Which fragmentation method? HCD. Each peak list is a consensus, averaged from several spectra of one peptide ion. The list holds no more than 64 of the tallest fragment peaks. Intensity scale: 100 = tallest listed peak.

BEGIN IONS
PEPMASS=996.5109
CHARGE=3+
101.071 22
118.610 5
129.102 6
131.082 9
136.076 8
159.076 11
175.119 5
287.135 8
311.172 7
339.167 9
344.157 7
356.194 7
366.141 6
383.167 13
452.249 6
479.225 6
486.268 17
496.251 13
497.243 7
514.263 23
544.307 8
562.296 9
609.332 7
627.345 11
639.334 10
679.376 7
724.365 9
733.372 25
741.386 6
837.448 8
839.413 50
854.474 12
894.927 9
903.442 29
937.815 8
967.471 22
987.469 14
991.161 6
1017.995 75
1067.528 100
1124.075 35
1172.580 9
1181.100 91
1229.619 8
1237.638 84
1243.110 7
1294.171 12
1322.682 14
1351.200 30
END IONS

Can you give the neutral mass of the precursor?
Take the m/z, subtract 1.00728, multiply what remains by 3, and you get 2986.511 Da.

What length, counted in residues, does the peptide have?
29 amino acid residues.

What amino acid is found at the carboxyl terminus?
That is arginine (R).

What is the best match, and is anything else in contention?
SAQGGIINIVTQQPDSTPRGYIEGGVSSR
How sure: 0.99

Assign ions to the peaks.
175.119: y1, 562.296: y6, 639.334: y12^2, 733.372: y14^2, 839.413: y16^2, 903.442: y17^2, 1017.995: y19^2, 1067.528: y20^2, 1124.075: y21^2, 1181.100: y22^2, 1237.638: y23^2, 1294.171: y24^2, 1322.682: y25^2, 1351.200: y26^2, 159.076: b2, 287.135: b3, 344.157: b4, 514.263: b6, 627.345: b7, 741.386: b8, 854.474: b9, 894.927: y17-NH3^2, 1172.580: y22-NH3^2, 383.167: b5-H2O, 496.251: b6-H2O, 609.332: b7-H2O, 724.365: b8-NH3, 837.448: b9-NH3, 131.082: a2, 486.268: a6, 356.194: int(QGGI), 101.071: imm(Q), 136.076: imm(Y)

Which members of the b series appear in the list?
b2, b3, b4, b6, b7, b8 and b9.

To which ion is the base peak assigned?
mz=1067.528; ion=y20^2; description=the last 20 residues (VTQQPDSTPRGYIEGGVSSR), charge 2+

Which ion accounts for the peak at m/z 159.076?
At m/z 159.076: b2, corresponding to the first 2 residues (SA), charge 1+.

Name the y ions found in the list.
y1, y6, y12, y14, y16, y17, y19, y20, y21, y22, y23, y24, y25 and y26.